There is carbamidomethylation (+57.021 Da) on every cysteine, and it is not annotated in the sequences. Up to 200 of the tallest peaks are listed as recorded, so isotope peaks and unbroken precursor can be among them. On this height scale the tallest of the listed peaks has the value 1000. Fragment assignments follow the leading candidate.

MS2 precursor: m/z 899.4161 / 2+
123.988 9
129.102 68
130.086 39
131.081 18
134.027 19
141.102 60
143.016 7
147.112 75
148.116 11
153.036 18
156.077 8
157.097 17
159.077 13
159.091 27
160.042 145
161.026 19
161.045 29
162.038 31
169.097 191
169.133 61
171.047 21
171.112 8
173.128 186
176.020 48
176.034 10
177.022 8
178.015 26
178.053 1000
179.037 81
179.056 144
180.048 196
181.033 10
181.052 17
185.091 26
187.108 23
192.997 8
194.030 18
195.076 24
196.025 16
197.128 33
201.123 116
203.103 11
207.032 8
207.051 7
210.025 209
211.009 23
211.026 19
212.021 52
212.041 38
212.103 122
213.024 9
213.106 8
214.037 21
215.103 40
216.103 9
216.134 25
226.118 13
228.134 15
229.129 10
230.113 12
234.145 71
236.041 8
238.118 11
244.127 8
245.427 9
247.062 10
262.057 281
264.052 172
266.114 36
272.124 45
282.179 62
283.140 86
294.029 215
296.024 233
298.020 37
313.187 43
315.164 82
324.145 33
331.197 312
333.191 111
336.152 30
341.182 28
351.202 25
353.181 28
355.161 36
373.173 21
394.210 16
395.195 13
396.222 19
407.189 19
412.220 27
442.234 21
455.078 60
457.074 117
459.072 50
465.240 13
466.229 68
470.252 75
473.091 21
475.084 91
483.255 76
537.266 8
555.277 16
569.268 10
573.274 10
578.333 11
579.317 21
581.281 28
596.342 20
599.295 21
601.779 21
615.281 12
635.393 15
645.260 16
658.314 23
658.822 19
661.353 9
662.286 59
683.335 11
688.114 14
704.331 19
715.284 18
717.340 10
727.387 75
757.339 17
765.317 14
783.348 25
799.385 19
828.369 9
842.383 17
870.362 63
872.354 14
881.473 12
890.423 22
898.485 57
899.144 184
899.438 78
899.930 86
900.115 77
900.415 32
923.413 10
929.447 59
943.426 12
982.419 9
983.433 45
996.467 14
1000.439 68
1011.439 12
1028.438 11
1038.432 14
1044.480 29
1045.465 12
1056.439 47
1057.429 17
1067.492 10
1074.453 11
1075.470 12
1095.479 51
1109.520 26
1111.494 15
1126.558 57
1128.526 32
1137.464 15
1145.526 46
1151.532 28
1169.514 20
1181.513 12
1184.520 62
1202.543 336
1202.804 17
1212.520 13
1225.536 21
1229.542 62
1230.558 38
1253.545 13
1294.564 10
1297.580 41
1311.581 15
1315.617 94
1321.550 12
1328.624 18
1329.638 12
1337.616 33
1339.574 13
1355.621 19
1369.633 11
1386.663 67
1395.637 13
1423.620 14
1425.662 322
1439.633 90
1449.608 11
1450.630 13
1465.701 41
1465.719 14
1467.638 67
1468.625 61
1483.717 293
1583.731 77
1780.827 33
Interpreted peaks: 1425.662 = y13; 331.197 = y3; 1583.731 = y15; 147.112 = y1; 234.145 = y2; 129.102 = y1-18; 1000.439 = y9; 1467.638 = b14; 1229.542 = y11; 272.124 = b3; 313.187 = y3-18; 215.103 = b2; 130.086 = y1-17; 355.161 = b4-18; 216.134 = y2-18; 187.108 = a2; 442.234 = y4-17; 373.173 = b4; 704.331 = y13-18^2; 1311.581 = y12-17; 1339.574 = b13; 1212.520 = y11-17; 615.281 = y11^2; 148.116 = y1 M+1; 982.419 = y9-18; 661.353 = y6; 244.127 = a3
First choice: VDGTPVTQGMETTQPSK, carrying a sodium ion in place of a proton (+21.982 Da) at an undetermined site [strong]
Measured neutral mass: 1796.818 Da

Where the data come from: The sample was taken from Mus musculus. The study examines how loss of the IQ-motif protein IQCN causes sperm head defects and fertilization failure. Calmodulin was immunoprecipitated from testes of wild-type and Iqcn knockout mice (two per group) and co-precipitated proteins were quantified label-free by LC-MS to find calmodulin-binding proteins altered by IQCN loss. The sample: strain: C57BL/6J; material: testis; time: 8 weeks of age; extract: calmodulin immunoprecipitation eluate. The protease used was trypsin. Instrument used: Q Exactive HF. Charge deconvolution was applied to those fragments whose charge was readable.